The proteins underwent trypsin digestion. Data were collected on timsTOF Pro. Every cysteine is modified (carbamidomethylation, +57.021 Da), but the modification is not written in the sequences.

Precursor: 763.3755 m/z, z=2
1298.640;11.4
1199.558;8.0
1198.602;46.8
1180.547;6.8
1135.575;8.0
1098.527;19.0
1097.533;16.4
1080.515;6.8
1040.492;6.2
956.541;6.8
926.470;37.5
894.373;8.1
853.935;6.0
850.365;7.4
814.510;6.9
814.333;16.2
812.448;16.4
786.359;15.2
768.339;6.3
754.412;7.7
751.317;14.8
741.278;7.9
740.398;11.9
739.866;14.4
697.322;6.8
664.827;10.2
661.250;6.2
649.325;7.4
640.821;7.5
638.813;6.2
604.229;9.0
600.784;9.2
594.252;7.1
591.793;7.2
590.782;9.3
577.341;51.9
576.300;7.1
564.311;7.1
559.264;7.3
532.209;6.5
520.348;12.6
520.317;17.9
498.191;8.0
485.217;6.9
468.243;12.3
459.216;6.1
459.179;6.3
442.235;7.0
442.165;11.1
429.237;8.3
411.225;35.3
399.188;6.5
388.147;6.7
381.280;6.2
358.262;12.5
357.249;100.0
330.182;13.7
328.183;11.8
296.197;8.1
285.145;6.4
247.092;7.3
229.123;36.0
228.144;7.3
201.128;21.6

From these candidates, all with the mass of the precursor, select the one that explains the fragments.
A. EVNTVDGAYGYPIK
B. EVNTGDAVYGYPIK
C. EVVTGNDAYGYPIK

C: EVVTGNDAYGYPIK. Number of matched b and y ions: 7 for A, 7 for B and 12 for C.

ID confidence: 99%
Interpreted peaks: 357.249 (y3), 520.317 (y4), 577.341 (y5), 740.398 (y6), 926.470 (y8), 1040.492 (y9), 1097.533 (y10), 649.325 (y12(2+)), 229.123 (b2), 328.183 (b3), 429.237 (b4), 786.359 (b8), 1080.515 (y10-NH3), 1180.547 (y11-H2O), 590.782 (y11-H2O(2+)), 640.821 (y12-NH3(2+)), 411.225 (b4-H2O), 468.243 (b5-H2O), 697.322 (b7-H2O), 768.339 (b8-H2O), 388.147 (int TGND), 1098.527 (y10 M+1)